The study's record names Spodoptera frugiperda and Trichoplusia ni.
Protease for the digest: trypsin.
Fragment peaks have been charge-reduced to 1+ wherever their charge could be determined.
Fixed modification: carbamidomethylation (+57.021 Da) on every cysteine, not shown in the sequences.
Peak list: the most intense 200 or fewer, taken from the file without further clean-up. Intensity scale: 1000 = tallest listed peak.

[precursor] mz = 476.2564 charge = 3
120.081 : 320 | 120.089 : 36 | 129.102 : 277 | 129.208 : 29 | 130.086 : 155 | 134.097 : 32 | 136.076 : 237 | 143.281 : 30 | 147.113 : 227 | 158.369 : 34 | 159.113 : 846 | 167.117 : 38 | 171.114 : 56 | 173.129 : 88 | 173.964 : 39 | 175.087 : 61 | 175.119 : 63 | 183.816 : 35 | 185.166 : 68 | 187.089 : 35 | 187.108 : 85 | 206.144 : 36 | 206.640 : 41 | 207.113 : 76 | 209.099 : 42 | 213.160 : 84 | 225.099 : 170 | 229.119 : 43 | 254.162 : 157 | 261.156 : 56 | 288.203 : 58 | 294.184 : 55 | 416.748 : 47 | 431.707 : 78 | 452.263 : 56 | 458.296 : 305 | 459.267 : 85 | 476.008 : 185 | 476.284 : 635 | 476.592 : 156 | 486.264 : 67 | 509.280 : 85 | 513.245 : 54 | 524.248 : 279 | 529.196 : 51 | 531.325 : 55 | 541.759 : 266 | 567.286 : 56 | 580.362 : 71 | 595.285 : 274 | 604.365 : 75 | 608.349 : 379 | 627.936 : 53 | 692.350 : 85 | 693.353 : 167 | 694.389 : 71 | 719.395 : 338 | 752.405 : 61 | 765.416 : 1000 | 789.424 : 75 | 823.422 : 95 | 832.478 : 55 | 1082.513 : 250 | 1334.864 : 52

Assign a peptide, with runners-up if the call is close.
HSAIDALDKELSK
Estimated confidence: 99%

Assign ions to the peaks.
y1-H2O 129.102; y1-NH3 130.086; y1 147.113; b2 225.099; y7^2 416.748; y8^2 452.263; b5 524.248; a6 567.286; b6 595.285; y5 604.365; y6 719.395; y7 832.478

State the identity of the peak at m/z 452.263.
m/z: 452.263 | Ion: y8^2 | Description: the last 8 residues (ALDKELSK), charge 2+